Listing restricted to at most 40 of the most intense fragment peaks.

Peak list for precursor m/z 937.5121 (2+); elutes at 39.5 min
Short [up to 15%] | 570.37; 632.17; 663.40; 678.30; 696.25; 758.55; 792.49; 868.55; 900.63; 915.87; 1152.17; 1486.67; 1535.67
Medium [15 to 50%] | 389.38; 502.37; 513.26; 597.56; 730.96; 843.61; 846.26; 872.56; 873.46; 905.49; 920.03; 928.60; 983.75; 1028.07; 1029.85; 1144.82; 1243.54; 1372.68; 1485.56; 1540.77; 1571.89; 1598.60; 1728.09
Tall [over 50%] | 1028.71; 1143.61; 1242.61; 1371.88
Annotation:
mz,ion
389.38,y3 +LEK
502.37,y4 +L
872.56,y7 +KIE
1028.71,y9 +GV
1143.61,y10 +D
1242.61,y11 +V
1371.88,y12 +E
1571.89,y14 +SI
843.61,y15 2+ +N
632.17,b6
846.26,b8 +VD
1485.56,b14
1598.60,b15 +L
1728.09,b16 +E
928.60,p-H2O 2+
1029.85,y9 13C
1486.67,b14 13C
Suggested sequence: TSNSIEVDGVKIELLEK 99%
Modified residues: none; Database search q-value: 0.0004; Residues the ladder does not order: T1-S2, S4-I5, G9-V10, K11-E13

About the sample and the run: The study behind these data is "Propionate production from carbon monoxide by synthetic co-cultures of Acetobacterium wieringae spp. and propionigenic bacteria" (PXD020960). Organisms in this study: Acetobacterium wieringae and Anaerotignum neopropionicum DSM 3847. Sample conditions: strain: Acetobacterium wieringae strain JM + Anaerotignum neopropionicum DSM 3847; material: cell pellet; treatment: carbon monoxide with 20 mM acetate; medium: basal medium with 1 mM formate, 0.1 g/L yeast extract, 20 mM acetate, CO/N2/CO2 (50:30:20) headspace; time: day 15; extract: SDS lysate, in-gel trypsin digest; fraction: gel slice 2. Proteins were cut into peptides with trypsin. Instrument: LTQ Orbitrap; fragmentation: CID. Expect fragment mass errors of up to 0.5 m/z.